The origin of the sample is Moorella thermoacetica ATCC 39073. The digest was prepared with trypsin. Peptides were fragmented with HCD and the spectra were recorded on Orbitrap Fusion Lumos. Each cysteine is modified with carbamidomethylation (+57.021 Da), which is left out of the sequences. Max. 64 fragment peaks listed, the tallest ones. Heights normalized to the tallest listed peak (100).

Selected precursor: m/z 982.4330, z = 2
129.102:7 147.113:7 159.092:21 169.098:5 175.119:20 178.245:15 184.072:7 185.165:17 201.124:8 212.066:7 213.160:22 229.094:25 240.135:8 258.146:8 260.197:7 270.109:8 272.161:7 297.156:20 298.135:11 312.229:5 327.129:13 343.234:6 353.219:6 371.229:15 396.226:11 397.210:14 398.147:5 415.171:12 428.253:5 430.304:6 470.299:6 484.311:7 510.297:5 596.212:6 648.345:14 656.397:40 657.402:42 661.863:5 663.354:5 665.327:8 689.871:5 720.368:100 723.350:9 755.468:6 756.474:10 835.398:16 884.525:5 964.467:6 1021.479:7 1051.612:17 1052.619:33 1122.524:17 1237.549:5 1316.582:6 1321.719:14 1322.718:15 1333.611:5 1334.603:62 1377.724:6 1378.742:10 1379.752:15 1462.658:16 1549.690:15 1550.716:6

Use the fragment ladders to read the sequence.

Precursor: m/z 982.4330; charge: 2+; neutral mass: 1962.851 Da.

y series read C-terminus first; origin at water plus a proton (19.018):
y1 175.119: +156.101 = R
y? 663.354: +488.235 = a gap, not read here
y? 720.368: +57.014 = G
y? 835.398: +115.030 = perhaps D
y? 1021.479: +186.081 = W
y? 1122.524: +101.045 = T
y? 1237.549: +115.025 = D
y? 1334.603: +97.054 = P
y? 1462.658: +128.055 = possibly Q, or A + G (order not shown)
y? 1549.690: +87.032 = S
From the last y ion up to MH+: 414.17 = a gap, not read here

b series | from N-terminus | start H+ (1.007):
b2 229.094: +228.087 = possibly M + P, or N + N (order not shown)
b3 415.171: +186.077 = W

Putting the steps together: <228.087>WS<128.055>PDTW<115.030>G<488.235>R. This is not a full sequence.

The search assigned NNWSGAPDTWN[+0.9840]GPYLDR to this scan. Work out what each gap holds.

The gap of 228.087 is NN, calculated 228.086.
The gap of 128.055 is GA, calculated 128.059.
The gap of 115.030 is N[+0.9840], calculated 115.027.
The gap of 488.235 is PYLD, calculated 488.227.
Whole peptide: calculated 1962.850 Da, measured 1962.851.

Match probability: 99%
Peak labels: 159.092 (imm W), 175.119 (y1), 212.066 (b2-NH3), 229.094 (b2), 270.109 (internal N[+0.9840]GP), 398.147 (b3-NH3), 415.171 (b3), 663.354 (y5), 720.368 (y6), 835.398 (y7), 1021.479 (y8), 1122.524 (y9), 1237.549 (y10), 1316.582 (y11-H2O), 1334.603 (y11), 1462.658 (y13), 1549.690 (y14)